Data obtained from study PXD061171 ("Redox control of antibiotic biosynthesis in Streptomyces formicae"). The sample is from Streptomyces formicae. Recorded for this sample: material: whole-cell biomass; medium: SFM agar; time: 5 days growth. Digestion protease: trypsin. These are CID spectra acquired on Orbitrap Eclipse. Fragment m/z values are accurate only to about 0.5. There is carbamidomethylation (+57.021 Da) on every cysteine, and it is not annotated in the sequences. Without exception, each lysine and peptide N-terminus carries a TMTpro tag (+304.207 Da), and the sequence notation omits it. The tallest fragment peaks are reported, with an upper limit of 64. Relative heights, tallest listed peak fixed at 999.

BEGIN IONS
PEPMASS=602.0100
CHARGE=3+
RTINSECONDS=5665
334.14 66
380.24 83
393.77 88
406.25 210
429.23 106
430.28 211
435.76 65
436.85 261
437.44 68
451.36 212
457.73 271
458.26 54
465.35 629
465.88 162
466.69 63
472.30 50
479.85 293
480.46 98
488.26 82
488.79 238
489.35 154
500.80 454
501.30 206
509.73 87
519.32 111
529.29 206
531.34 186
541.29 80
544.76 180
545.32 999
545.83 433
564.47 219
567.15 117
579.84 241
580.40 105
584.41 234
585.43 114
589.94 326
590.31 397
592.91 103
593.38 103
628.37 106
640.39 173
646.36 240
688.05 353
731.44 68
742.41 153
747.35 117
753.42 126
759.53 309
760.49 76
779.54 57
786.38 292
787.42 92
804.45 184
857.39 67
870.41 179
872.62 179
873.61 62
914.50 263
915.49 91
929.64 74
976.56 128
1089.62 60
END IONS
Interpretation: LLDILGAGTDTPSAR (prob. 99%)
Formula: C72[13C]7H135N19[15N]2O26 | Calculated monoisotopic mass: 1803.0063 Da | Mass error: +1.1 ppm | Bonds covered: 8 of 14 | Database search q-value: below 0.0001 | Residues the ladder does not order: L1-I4, P12-R15
Annotation: 430.28 = y4+ | 531.34 = y5+ | 646.36 = y6+ | 747.35 = y7+ | 804.45 = y8+ | 759.53 = b4+ | 872.62 = b5+ | 929.64 = b6+ | 465.35 = b6++ | 500.80 = b7++ | 529.29 = b8++ | 688.05 = b11++ | 857.39 = y9-H2O+ | 914.50 = y10-H2O+ | 731.44 = a4+ | 579.84 = y12++ or b9++ | 760.49 = b4+ isotope | 873.61 = b5+ isotope | 915.49 = y10-H2O+ isotope